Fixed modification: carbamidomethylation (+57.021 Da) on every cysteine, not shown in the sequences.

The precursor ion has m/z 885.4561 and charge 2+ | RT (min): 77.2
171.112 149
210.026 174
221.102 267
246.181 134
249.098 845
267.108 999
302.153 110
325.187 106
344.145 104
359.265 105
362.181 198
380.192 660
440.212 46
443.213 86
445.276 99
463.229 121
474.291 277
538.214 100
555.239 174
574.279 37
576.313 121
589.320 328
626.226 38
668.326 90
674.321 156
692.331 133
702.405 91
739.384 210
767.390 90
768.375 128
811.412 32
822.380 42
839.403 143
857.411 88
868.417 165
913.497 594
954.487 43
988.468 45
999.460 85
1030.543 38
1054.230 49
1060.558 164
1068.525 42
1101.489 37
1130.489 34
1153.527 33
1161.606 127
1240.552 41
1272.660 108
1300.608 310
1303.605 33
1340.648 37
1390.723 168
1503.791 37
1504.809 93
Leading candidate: EHITQTFPNIN[Deamidated]DLVK
Conf.: 99%
PTMs: deamidation on N11
Molecular formula: C79H124N20O26
Precursor error: -1.1 ppm
Share of listed intensity explained: 68%
Backbone bonds with an ion: 10 of 14
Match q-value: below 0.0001
Marked peaks:
  267.108 b2
  249.098 b2-18
  380.192 b3
  913.497 y8
  589.320 y5
  474.291 y4
  362.181 b3-18
  555.239 internal-PNIN[Deamidated]D
  1390.723 y12
  1060.558 y9
  839.403 b7-18
  246.181 y2
  692.331 b6-18
  1161.606 y10
  463.229 b4-18
  1272.660 y11-17
  325.187 internal-PNI
  359.265 y3
  344.145 internal-IN[Deamidated]D
  702.405 y6
  668.326 internal-PNIN[Deamidated]DL
  857.411 b7
  443.213 internal-N[Deamidated]DLV
  440.212 internal-PNIN[Deamidated]
  1068.525 b9
  1503.791 y13

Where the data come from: The sample was obtained from Salmo salar. Recorded for this sample: material: blood plasma. Digest: trypsin. Which instrument? Q Exactive.